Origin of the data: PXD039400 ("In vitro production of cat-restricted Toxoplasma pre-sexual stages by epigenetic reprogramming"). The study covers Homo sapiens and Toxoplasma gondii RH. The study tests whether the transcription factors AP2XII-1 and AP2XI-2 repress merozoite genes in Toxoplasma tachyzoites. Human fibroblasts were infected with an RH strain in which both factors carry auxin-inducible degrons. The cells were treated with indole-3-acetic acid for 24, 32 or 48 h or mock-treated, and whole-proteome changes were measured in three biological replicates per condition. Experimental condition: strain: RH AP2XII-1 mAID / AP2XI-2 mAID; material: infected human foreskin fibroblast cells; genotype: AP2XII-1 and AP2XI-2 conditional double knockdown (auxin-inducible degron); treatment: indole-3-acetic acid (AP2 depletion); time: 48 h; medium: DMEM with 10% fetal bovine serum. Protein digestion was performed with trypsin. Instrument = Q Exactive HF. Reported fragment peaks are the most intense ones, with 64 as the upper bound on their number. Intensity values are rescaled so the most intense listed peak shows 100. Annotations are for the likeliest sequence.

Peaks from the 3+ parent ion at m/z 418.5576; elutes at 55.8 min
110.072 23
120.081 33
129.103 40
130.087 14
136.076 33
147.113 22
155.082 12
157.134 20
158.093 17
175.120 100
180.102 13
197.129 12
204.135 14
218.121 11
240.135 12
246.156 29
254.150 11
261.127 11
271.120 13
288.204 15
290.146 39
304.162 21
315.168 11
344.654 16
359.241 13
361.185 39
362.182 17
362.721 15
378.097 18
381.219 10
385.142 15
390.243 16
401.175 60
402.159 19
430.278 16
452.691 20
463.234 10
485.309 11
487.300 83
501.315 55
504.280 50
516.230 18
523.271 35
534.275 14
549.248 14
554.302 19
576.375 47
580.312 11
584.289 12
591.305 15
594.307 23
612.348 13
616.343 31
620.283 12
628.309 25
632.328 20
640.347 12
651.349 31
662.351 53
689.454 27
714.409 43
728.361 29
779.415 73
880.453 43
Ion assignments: y1 +R at 175.120, y3 +SK at 390.243, y4 +P at 487.300, y5 +E at 616.343, y6 +Y at 779.415, y7 +T at 880.453, b2 +LM[Oxidation] at 261.127, y1-NH3 at 158.093, b2-CH4SO at 197.129, Imm-Y at 136.076
Likeliest peptide: LM[Oxidation]LTYEPSKR
Probability: 0.99
Mods: oxidation on M2; Share of listed intensity explained: 26%; Bond coverage: 7 of 9; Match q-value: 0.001; Protein: Calcium-dependent protein kinase 1 (BN1205_107290, A0A0F7V4V1); Residues: 312-321